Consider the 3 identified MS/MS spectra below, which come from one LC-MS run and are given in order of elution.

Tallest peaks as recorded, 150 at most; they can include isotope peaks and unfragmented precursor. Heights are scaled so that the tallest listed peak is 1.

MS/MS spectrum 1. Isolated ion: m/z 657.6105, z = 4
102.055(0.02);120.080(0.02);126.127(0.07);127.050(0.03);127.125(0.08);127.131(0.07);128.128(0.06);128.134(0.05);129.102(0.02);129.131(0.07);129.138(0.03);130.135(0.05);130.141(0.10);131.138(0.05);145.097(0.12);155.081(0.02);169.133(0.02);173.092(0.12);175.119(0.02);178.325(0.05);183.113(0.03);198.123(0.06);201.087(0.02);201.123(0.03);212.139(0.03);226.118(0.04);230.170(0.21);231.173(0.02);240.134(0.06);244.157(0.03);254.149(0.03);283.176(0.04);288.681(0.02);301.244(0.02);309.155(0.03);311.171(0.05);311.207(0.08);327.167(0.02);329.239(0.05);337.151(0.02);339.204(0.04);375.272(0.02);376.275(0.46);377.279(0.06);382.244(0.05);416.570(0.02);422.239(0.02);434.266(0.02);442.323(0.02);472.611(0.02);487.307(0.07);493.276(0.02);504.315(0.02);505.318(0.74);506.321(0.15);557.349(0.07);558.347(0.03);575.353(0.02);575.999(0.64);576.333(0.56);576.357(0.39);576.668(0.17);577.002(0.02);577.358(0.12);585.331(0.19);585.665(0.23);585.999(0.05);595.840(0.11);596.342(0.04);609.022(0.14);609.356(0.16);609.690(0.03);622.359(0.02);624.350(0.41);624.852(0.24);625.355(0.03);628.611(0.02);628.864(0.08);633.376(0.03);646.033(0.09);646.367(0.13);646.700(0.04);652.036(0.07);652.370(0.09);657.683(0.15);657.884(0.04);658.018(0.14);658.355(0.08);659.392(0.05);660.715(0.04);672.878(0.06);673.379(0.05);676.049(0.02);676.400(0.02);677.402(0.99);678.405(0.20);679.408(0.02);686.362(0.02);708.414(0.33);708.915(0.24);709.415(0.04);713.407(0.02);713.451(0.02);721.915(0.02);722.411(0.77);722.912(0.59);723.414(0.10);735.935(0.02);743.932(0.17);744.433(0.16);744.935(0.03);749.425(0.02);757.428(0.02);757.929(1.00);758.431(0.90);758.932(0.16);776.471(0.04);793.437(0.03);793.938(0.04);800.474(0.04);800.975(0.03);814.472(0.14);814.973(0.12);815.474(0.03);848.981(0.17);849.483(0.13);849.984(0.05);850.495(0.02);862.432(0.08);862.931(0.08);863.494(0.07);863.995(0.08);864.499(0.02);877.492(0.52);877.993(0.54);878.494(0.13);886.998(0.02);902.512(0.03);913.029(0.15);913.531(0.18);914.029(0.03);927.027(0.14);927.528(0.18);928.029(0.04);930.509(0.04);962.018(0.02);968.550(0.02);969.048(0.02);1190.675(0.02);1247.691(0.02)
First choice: [TMT6plex]-VLDRPGPPEGPVAIS[Phospho]GVTAEK[TMT6plex]
P(correct): 0.99
Close rivals: none
Assigned peaks: 376.275 (y1) | 505.318 (y2) | 576.357 (y3) | 288.681 (y3++) | 677.402 (y4) | 339.204 (y4++) | 776.471 (y5) | 329.239 (b1) | 442.323 (b2) | 557.349 (b3) | 713.451 (b4) | 434.266 (b6++) | 1190.675 (b9) | 595.840 (b9++) | 1247.691 (b10) | 624.350 (b10++) | 672.878 (b11++) | 722.411 (b12++) | 757.929 (b13++) | 814.472 (b14++) | 487.307 (y2-H2O) | 244.157 (y2-H2O++) | 558.347 (y3-H2O) | 659.392 (y4-H2O) | 902.512 (y7-H3PO4) | 713.407 (b12-H2O++) | 848.981 (b15-H3PO4++) | 877.492 (b16-H3PO4++) | 927.027 (b17-H3PO4++) | 301.244 (a1) | 145.097 (int(TA-CO)) | 155.081 (int(PG)) | 173.092 (int(TA)) | 183.113 (int(VT-H2O)) | 201.087 (int(AE)) | 201.123 (int(VT)) | 254.149 (int(GPV)) | 102.055 (imm(E)) | 230.170 (whole tag) | 126.127 (tag reporter) | 127.125 (tag reporter) | 127.131 (tag reporter) | 128.128 (tag reporter) | 128.134 (tag reporter) | 129.131 (tag reporter) | 129.138 (tag reporter) | 130.135 (tag reporter) | 130.141 (tag reporter) | 131.138 (tag reporter) | 231.173 (whole tag isotope) | 377.279 (y1 isotope) | 506.321 (y2 isotope) | 577.358 (y3 isotope) | 596.342 (b9++ isotope) | 624.852 (b10++ isotope) | 625.355 (b10++ 2nd isotope) | 673.379 (b11++ isotope) | 678.405 (y4 isotope) | 679.408 (y4 2nd isotope) | 722.912 (b12++ isotope) | 723.414 (b12++ 2nd isotope) | 758.431 (b13++ isotope) | 758.932 (b13++ 2nd isotope) | 814.973 (b14++ isotope) | 815.474 (b14++ 2nd isotope) | 849.483 (b15-H3PO4++ isotope) | 849.984 (b15-H3PO4++ 2nd isotope) | 877.993 (b16-H3PO4++ isotope) | 878.494 (b16-H3PO4++ 2nd isotope) | 927.528 (b17-H3PO4++ isotope) | 928.029 (b17-H3PO4++ 2nd isotope)

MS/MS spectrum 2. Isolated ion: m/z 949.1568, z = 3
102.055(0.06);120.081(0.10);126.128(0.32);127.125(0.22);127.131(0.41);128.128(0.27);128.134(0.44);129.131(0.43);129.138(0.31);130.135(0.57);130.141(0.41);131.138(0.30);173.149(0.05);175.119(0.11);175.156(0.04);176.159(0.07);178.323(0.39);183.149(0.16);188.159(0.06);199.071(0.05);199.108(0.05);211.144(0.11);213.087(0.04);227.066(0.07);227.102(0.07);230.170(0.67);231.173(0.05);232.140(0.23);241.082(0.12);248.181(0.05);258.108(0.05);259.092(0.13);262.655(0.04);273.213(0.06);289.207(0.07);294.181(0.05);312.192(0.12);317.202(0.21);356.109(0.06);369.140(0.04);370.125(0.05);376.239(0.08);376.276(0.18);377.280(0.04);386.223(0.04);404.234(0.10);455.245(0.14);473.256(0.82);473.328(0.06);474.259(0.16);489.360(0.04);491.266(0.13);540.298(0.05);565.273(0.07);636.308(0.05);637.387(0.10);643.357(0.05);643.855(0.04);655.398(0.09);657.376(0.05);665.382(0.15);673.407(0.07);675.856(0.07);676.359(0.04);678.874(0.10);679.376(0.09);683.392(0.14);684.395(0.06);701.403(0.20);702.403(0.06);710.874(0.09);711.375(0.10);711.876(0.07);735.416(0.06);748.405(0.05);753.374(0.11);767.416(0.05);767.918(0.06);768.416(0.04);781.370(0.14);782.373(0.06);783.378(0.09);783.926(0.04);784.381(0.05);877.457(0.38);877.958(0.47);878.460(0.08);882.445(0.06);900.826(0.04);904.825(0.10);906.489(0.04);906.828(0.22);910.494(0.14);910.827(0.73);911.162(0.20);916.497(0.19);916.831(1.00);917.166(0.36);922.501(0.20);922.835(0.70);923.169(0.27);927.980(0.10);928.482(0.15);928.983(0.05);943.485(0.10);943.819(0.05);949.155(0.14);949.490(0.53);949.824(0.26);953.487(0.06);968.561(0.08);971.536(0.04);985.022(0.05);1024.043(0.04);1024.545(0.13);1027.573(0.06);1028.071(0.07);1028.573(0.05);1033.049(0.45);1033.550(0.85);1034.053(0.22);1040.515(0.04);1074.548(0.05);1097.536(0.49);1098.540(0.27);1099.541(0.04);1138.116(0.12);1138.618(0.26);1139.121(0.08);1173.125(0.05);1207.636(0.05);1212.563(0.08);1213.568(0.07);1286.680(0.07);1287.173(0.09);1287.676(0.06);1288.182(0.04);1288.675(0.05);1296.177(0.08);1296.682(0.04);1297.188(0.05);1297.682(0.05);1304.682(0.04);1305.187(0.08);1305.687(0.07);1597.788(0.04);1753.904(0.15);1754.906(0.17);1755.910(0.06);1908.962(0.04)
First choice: [TMT6plex]-SSS[Phospho]PIPLTPSK[TMT6plex]DGSAVFAGFEGR
P(correct): 0.98
Close rivals: none
Assigned peaks: 175.119 (y1) | 232.140 (y2) | 565.273 (y5) | 636.308 (y6) | 783.378 (y7) | 882.445 (y8) | 953.487 (y9) | 1040.515 (y10) | 1097.536 (y11) | 1212.563 (y12) | 1753.904 (y15) | 877.457 (y15++) | 927.980 (y16++) | 1033.049 (y18++) | 1138.116 (y20++) | 317.202 (b1) | 404.234 (b2) | 781.370 (b5) | 1024.043 (y18-H2O++) | 386.223 (b2-H2O) | 473.256 (b3-H3PO4) | 683.392 (b5-H3PO4) | 1074.548 (b8-H2O) | 289.207 (a1) | 376.239 (a2) | 753.374 (a5) | 916.497 (prec-H3PO4+++) | 943.485 (prec-NH3+++) | 949.155 (prec+++) | 294.181 (int(PLT-H2O)) | 312.192 (int(PLT)) | 657.376 (int(PSK[TMT6plex]D)) | 102.055 (imm(E)) | 120.081 (imm(F)) | 230.170 (whole tag) | 126.128 (tag reporter) | 127.125 (tag reporter) | 127.131 (tag reporter) | 128.128 (tag reporter) | 128.134 (tag reporter) | 129.131 (tag reporter) | 129.138 (tag reporter) | 130.135 (tag reporter) | 130.141 (tag reporter) | 131.138 (tag reporter) | 231.173 (whole tag isotope) | 474.259 (b3-H3PO4 isotope) | 684.395 (b5-H3PO4 isotope) | 782.373 (b5 isotope) | 784.381 (y7 isotope) | 877.958 (y15++ isotope) | 878.460 (y15++ 2nd isotope) | 928.482 (y16++ isotope) | 928.983 (y16++ 2nd isotope) | 943.819 (prec-NH3+++ isotope) | 1033.550 (y18++ isotope) | 1034.053 (y18++ 2nd isotope) | 1098.540 (y11 isotope) | 1099.541 (y11 2nd isotope) | 1138.618 (y20++ isotope) | 1139.121 (y20++ 2nd isotope) | 1213.568 (y12 isotope) | 1754.906 (y15 isotope) | 1755.910 (y15 2nd isotope)

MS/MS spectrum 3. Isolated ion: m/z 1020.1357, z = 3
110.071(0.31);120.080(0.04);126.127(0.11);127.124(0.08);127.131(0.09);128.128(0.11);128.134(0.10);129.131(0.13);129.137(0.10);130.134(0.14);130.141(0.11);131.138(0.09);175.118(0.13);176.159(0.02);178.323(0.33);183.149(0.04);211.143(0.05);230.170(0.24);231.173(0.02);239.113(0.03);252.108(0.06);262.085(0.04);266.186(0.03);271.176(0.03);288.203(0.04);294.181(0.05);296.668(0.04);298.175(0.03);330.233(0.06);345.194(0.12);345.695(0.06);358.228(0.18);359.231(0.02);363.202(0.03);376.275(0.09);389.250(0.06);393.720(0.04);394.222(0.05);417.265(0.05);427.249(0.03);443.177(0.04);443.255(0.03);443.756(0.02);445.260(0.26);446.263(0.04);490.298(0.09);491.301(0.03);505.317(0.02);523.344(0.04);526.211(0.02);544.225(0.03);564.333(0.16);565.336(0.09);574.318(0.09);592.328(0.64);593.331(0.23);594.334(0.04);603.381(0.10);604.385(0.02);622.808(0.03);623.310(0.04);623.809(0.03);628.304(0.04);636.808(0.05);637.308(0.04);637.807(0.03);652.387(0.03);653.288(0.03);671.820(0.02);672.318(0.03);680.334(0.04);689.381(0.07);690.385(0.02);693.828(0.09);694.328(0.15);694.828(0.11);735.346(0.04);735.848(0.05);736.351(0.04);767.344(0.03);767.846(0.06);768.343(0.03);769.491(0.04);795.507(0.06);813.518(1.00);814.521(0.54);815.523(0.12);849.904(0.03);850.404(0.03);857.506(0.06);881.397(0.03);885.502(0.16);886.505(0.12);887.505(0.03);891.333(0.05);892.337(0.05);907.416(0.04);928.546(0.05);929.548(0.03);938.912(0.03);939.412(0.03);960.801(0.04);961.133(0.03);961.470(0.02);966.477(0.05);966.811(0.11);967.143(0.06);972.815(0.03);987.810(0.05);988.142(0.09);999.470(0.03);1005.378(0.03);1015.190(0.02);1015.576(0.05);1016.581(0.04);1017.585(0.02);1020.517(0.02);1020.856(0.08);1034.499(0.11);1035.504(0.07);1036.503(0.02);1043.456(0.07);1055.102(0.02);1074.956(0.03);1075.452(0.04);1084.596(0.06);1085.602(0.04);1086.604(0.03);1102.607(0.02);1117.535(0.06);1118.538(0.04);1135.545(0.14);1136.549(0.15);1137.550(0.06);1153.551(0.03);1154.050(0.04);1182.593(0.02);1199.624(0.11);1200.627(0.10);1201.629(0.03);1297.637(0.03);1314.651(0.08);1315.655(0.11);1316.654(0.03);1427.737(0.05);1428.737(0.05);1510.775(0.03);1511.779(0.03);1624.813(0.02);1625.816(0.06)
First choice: [TMT6plex]-QSFPPVC[Methylthio]THNM[Oxidation]LDDS[Phospho]SDPILTTIR
P(correct): 0.95
Close rivals: [TMT6plex]-QSFPPVC[Methylthio]THNM[Oxidation]LDDSS[Phospho]DPILTTIR - 0.05
Too few site-determining ions to place the modification firmly.
Assigned peaks (best match): 175.118 (y1) | 288.203 (y2) | 389.250 (y3) | 490.298 (y4) | 603.381 (y5) | 813.518 (y7) | 928.546 (y8) | 1015.576 (y9) | 358.228 (b1) | 445.260 (b2) | 592.328 (b3) | 689.381 (b4) | 885.502 (b6) | 1034.499 (b7) | 1135.545 (b8) | 636.808 (b9++) | 693.828 (b10++) | 767.344 (b11++) | 881.397 (b13++) | 938.912 (b14++) | 271.176 (y2-NH3) | 795.507 (y7-H2O) | 1084.596 (y10-H3PO4) | 1199.624 (y11-H3PO4) | 1314.651 (y12-H3PO4) | 1427.737 (y13-H3PO4) | 427.249 (b2-H2O) | 574.318 (b3-H2O) | 1117.535 (b8-H2O) | 330.233 (a1) | 417.265 (a2) | 564.333 (a3) | 857.506 (a6) | 183.149 (int(PI-CO)) | 211.143 (int(PI)) | 239.113 (int(TH)) | 252.108 (int(HN)) | 262.085 (int(NM[Oxidation])) | 294.181 (int(PPV)) | 443.177 (int(PPVC[Methylthio])) | 544.225 (int(PPVC[Methylthio]T)) | 110.071 (imm(H)) | 120.080 (imm(F)) | 230.170 (whole tag) | 126.127 (tag reporter) | 127.124 (tag reporter) | 127.131 (tag reporter) | 128.128 (tag reporter) | 128.134 (tag reporter) | 129.131 (tag reporter) | 129.137 (tag reporter) | 130.134 (tag reporter) | 130.141 (tag reporter) | 131.138 (tag reporter) | 231.173 (whole tag isotope) | 359.231 (b1 isotope) | 446.263 (b2 isotope) | 491.301 (y4 isotope) | 565.336 (a3 isotope) | 593.331 (b3 isotope) | 594.334 (b3 2nd isotope) | 604.385 (y5 isotope) | 637.308 (b9++ isotope) | 637.807 (b9++ 2nd isotope) | 690.385 (b4 isotope) | 767.846 (b11++ isotope) | 768.343 (b11++ 2nd isotope) | 814.521 (y7 isotope) | 815.523 (y7 2nd isotope) | 886.505 (b6 isotope) | 887.505 (b6 2nd isotope) | 929.548 (y8 isotope) | 939.412 (b14++ isotope) | 1016.581 (y9 isotope) | 1017.585 (y9 2nd isotope) | 1035.504 (b7 isotope) | 1036.503 (b7 2nd isotope) | 1085.602 (y10-H3PO4 isotope) | 1086.604 (y10-H3PO4 2nd isotope) | 1118.538 (b8-H2O isotope) | 1136.549 (b8 isotope) | 1137.550 (b8 2nd isotope) | 1200.627 (y11-H3PO4 isotope) | 1201.629 (y11-H3PO4 2nd isotope) | 1315.655 (y12-H3PO4 isotope) | 1316.654 (y12-H3PO4 2nd isotope) | 1428.737 (y13-H3PO4 isotope)

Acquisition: Sampled organism(s): Mus musculus. Sample details: strain: C57BL/6J; material: quadriceps muscle; extract: TiO2 phosphopeptide enrichment (acetyl-lysine flow-through); sex: female; mixed groups: young, aged, aged + Corylin, pooled reference. The sample was digested using trypsin. Note that the instrument was Orbitrap Fusion Lumos.